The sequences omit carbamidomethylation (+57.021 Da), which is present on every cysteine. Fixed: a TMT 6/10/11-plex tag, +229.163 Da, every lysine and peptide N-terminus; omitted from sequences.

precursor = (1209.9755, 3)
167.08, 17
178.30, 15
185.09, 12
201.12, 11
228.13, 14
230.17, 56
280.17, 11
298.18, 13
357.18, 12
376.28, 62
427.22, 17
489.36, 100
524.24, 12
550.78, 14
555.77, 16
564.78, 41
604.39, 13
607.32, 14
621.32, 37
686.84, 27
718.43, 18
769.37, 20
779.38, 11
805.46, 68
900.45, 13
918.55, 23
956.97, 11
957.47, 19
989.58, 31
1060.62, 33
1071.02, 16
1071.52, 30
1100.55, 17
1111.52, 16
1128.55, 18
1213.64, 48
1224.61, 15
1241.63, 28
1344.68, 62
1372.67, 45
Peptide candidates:
* RSYSSSSGSLMPSLENLDLSQVAAISNDLK, 90%
Formula: C149[13C]8H261N39[15N]2O54S | Theoretical neutral mass: 3626.8867 Da | Explained intensity: 91% | Backbone bonds with an ion: 13 of 29 | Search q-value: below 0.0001 | Protein: Neurofilament light polypeptide (Nefl, P08551) | Position in protein: 55-84 | Species: Mus musculus
Peak identities:
y1: 376.28
y2: 489.36
y3: 604.39
y4: 718.43
y5: 805.46
y6: 918.55
y7: 989.58
y8: 1060.62
b9: 1128.55
b9^2+: 564.78
b10: 1241.63
b10^2+: 621.32
b11: 1372.67
b11^2+: 686.84
b16^2+: 956.97
b18^2+: 1071.02
b9-NH3: 1111.52
b9-H2O^2+: 555.77
b10-NH3: 1224.61
a9: 1100.55
a10: 1213.64
a11: 1344.68
int(PS-H2O): 167.08
int(PS): 185.09
int(SL): 201.12
int(NL): 228.13
int(PSL-H2O): 280.17
int(PSL): 298.18
int(LEN): 357.18
int(PSLE): 427.22
cleaved tag: 230.17
b16^2+ isotope: 957.47
b18^2+ isotope: 1071.52

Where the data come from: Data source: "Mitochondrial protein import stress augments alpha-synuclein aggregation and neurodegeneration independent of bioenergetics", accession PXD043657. This sample is of Mus musculus origin. Triton X-100 insoluble spinal cord fraction, EasyPep trypsin/Lys-C digestion, TMT labelling, pooled, high-pH reversed-phase fractionation into 8 fractions, 135 min nanoLC gradient, Orbitrap Fusion Lumos, MS2 at 50k resolution. Experimental condition: material: spinal cord, Triton X-100 insoluble fraction; extract: 0.5% Triton X-100 insoluble fraction. Proteolysis was carried out with trypsin. Mass spectrometer used: Orbitrap Fusion Lumos.